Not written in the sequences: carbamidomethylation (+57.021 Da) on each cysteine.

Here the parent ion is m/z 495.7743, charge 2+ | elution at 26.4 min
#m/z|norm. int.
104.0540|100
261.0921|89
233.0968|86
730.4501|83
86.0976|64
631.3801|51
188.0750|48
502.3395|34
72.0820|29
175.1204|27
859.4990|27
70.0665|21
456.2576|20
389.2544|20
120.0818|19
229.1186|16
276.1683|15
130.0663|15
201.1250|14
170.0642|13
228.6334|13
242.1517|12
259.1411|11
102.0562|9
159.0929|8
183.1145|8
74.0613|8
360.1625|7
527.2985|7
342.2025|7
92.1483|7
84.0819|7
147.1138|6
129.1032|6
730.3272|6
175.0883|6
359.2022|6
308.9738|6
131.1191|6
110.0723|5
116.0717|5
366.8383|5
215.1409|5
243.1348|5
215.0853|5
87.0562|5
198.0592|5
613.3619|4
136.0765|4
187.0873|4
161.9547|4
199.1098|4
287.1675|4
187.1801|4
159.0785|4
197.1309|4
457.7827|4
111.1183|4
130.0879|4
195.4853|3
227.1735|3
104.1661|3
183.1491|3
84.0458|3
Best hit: MEVELITR
Est. probability: 0.99
Molecular formula: C42H75N11O14S
Precursor error: +12.6 ppm
Cleavages seen: 7 of 7
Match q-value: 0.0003
Neutral mass: 989.534 Da
Stretches of unproven order: none
Assigned peaks: V immonium = 72.0820; T immonium = 74.0613; E-H2O immonium = 84.0458; L/I immonium = 86.0976; E immonium = 102.0562; M immonium = 104.0540; y1 = 175.1204; internal IT-H2O = 197.1309; internal EV-CO = 201.1250; internal IT = 215.1409; internal EV = 229.1186; a2 = 233.0968; internal EL = 243.1348; y2-NH3 = 259.1411; b2 = 261.0921; y2 = 276.1683; internal VEL = 342.2025; b3 = 360.1625; y3 = 389.2544; y4 = 502.3395; y5 = 631.3801; y6 = 730.4501; y7 = 859.4990

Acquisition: Proteins were digested with trypsin. Instrument of acquisition: Q Exactive.